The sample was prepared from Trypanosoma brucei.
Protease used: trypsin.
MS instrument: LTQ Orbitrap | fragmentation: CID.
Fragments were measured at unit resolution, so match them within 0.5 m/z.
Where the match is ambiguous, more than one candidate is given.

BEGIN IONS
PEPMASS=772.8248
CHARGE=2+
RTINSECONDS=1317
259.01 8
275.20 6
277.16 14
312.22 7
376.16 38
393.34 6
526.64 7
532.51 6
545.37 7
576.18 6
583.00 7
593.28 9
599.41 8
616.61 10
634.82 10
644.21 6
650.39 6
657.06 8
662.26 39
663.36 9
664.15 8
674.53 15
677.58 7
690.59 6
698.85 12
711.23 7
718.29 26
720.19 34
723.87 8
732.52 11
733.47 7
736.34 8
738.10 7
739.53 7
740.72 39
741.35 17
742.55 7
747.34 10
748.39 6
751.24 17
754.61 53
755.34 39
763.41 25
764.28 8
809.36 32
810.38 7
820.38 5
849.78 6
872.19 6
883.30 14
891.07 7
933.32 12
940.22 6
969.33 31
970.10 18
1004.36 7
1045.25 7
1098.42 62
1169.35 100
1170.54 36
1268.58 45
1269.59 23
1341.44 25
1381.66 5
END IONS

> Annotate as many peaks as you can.
275.20 y3, 662.26 y7, 809.36 y8, 969.33 y9, 1098.42 y10, 1268.58 y12, 634.82 y12++, 277.16 b2, 576.18 b5, 736.34 b6, 883.30 b7, 940.22 b8, 1341.44 b12, 644.21 y7-H2O, 259.01 b2-H2O, 718.29 b6-H2O, 376.16 y4 or b3, 1169.35 b10 or y11, 663.36 y7 M+1, 810.38 y8 M+1, 1269.59 y12 M+1

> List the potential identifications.
M(+15.99)EVAEC(+57.02)FGNDTAGK
Estimated probability: 99%
Competing matches: none in contention

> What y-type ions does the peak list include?
y3, y7, y8, y9, y10 and y12.

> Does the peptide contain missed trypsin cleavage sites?
Count: 0.

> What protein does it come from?
Eukaryotic translation initiation factor 3 subunit L (Tb10.70.2570, Q38BD7), residues 66 to 79.

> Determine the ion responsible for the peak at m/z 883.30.
m/z: 883.30 | Ion: b7 | Description: the first 7 residues (MEVAECF), charge 1+